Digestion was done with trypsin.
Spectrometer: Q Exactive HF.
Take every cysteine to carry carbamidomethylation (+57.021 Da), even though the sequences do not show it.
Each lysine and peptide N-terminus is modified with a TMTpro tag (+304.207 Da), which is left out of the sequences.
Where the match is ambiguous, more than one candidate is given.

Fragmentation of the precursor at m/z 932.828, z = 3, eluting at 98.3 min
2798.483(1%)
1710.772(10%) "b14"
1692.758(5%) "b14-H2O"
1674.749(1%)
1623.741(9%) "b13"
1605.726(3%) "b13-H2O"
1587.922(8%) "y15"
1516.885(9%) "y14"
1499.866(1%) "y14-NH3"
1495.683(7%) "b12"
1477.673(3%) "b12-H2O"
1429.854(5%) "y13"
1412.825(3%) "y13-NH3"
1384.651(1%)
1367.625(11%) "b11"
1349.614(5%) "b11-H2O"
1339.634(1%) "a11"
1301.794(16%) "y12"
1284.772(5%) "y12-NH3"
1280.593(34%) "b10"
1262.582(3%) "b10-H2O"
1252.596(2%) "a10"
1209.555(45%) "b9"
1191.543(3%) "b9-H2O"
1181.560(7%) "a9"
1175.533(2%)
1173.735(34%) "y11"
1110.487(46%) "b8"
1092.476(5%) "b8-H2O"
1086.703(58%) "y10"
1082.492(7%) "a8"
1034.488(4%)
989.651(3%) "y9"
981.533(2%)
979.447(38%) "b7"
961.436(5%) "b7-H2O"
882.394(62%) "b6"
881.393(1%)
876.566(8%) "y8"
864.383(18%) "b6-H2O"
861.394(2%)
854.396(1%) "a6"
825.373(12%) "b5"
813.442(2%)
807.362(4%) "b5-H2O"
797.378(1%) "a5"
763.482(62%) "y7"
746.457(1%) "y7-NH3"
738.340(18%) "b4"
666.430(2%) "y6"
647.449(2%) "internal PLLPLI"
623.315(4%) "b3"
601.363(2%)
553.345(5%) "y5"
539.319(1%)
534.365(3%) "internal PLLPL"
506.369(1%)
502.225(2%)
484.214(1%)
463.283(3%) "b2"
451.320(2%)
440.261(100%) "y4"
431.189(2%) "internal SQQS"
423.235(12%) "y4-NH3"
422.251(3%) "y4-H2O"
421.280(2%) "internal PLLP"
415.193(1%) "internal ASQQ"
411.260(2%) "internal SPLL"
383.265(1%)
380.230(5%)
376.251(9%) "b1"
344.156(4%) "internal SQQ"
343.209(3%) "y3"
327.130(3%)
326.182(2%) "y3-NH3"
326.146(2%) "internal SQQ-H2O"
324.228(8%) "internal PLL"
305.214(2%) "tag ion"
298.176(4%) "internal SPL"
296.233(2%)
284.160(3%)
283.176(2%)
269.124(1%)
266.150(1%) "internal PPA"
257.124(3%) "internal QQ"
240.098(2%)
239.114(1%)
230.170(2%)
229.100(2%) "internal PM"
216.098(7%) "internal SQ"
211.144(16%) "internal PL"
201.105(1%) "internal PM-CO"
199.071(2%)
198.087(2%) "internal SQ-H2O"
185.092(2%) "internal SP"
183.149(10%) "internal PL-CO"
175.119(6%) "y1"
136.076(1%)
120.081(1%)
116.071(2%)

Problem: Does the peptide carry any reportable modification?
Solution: No modifications to list.

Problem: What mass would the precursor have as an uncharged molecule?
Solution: The m/z less the proton mass (1.00728), all multiplied by 3, is 2795.462 Da.

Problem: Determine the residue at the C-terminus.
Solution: Arginine, i.e. R.

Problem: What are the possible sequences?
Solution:
1. ASCDSGPMVASQQSPLLPLIPPAR [very strong]
Probably co-isolated: APGAPDPAPGGWGWGWAGGGGWAGGSR (3+), giving b4 601.363, b6 813.442, y10 861.394, b8 981.533, y13 1175.533